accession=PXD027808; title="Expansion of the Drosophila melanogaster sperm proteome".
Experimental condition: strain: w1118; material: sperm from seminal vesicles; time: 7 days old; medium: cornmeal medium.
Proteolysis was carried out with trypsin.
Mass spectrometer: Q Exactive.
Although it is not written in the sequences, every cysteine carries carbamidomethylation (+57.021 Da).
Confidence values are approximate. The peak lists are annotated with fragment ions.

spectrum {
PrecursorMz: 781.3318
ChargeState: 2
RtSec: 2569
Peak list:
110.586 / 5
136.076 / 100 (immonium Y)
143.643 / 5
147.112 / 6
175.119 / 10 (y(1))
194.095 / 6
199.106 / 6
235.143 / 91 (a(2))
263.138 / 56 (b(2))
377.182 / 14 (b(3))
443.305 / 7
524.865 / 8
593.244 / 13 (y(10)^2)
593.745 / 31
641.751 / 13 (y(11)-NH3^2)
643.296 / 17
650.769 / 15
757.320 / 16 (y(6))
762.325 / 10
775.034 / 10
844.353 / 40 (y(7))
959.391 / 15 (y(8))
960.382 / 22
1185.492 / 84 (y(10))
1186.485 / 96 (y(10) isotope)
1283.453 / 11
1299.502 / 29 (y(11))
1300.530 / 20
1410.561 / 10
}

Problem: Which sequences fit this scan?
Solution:
1. YVNPEDSGTYTCR, 0.99

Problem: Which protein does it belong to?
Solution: Titin (sls, Q9I7U4), residues 1754 to 1766.

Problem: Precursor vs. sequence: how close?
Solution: Calc. m/z 781.3330, error -1.6 ppm.

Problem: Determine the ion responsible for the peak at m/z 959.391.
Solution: mz=959.391; ion=y(8); description=the last 8 residues (DSGTYTCR), charge 1+

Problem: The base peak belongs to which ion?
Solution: Peak m/z 136.076 -> immonium Y: the immonium ion of tyrosine.